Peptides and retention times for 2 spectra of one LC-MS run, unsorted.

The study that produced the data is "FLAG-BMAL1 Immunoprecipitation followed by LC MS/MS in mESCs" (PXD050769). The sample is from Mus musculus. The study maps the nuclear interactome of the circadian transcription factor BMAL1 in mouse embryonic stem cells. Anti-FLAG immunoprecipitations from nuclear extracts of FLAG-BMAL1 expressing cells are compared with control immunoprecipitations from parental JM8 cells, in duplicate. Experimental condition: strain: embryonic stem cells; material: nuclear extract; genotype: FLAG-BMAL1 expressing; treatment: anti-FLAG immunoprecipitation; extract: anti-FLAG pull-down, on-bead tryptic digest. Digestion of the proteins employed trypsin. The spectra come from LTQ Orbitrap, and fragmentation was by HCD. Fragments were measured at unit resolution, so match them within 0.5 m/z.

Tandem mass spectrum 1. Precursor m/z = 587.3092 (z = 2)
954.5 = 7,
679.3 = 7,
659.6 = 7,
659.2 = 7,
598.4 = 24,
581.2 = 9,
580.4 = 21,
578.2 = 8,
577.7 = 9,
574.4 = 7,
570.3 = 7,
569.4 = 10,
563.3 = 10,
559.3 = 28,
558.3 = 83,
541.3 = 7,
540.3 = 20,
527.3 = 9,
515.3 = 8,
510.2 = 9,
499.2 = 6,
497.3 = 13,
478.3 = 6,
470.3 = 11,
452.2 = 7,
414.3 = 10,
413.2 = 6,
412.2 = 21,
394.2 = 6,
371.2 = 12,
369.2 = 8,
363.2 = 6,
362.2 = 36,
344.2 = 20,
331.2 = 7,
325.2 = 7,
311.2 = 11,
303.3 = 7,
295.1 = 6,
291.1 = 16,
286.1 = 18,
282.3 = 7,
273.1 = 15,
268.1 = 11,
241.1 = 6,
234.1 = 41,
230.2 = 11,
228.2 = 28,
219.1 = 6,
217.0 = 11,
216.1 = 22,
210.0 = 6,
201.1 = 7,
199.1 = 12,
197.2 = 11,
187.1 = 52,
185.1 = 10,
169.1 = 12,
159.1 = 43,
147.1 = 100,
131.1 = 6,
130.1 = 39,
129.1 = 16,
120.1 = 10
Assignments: 129.1 (y1-H2O), 130.1 (y1-NH3), 147.1 (y1), 159.1 (a2), 169.1 (b2-H2O), 187.1 (b2), 216.1 (y2-H2O), 234.1 (y2), 268.1 (b3-H2O), 273.1 (y3-H2O), 286.1 (b3), 291.1 (y3), 344.2 (y4-H2O), 362.2 (y4), 363.2 (y4 iso1), 414.3 (b4), 497.3 (b5-H2O), 515.3 (b5), 540.3 (y6-H2O), 558.3 (y6), 559.3 (y6 iso1), 578.2 (p-H2O++)
What it could be:
  SVVQTTPVAGSQ | 99%
Eluted at 31.8 min

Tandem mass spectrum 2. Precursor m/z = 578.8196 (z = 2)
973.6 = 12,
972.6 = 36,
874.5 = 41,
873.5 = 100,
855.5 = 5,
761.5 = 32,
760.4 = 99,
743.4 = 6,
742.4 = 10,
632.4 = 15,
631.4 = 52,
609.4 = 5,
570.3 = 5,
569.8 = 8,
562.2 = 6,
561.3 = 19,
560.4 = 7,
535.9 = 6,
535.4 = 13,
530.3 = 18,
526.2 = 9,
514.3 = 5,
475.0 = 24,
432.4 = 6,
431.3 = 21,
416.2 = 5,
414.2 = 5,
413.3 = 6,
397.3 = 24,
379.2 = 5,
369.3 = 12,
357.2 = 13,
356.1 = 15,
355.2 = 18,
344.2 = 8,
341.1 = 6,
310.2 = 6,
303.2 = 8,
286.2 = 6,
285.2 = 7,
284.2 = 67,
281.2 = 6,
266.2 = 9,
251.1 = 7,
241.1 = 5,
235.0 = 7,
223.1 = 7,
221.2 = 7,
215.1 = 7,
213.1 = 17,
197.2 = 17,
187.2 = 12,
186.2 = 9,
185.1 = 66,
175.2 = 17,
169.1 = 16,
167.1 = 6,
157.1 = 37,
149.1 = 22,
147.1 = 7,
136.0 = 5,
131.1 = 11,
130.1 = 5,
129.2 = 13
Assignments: 157.1 (a2), 167.1 (b2-H2O), 175.2 (y1), 185.1 (b2), 266.2 (b3-H2O), 284.2 (b3), 303.2 (y2), 369.3 (a4), 379.2 (b4-H2O), 397.3 (b4), 413.3 (y3-H2O), 431.3 (y3), 432.4 (y3 iso1), 526.2 (b5), 530.3 (y4), 535.4 (y9++), 569.8 (p-H2O++), 609.4 (b6-H2O), 631.4 (y5), 632.4 (y5 iso1), 742.4 (y6-H2O), 760.4 (y6), 761.5 (y6 iso1), 855.5 (y7-H2O), 873.5 (y7), 874.5 (y7 iso1), 972.6 (y8), 973.6 (y8 iso1)
What it could be:
  SPVLETVQQR | 99%
Eluted at 27.7 min